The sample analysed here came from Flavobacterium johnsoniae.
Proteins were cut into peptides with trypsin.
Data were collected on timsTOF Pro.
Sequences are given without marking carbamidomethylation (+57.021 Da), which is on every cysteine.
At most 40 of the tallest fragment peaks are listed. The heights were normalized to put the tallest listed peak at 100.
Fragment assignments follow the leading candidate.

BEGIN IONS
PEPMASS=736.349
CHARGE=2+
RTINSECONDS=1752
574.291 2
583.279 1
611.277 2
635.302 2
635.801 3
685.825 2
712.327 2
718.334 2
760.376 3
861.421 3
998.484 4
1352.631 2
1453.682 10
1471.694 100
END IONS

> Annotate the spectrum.
574.291 y5, 760.376 y6 +W, 861.421 y7 +T, 998.484 y8 +H, 635.302 y11++ +GVD, 685.825 y12++ +T, 611.277 b6, 712.327 b7 +T, 1352.631 y12-H2O, 583.279 a6, 1471.694 prec, 635.801 y11++ 13C

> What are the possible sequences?
TTGVDHTWNGVER, 0.99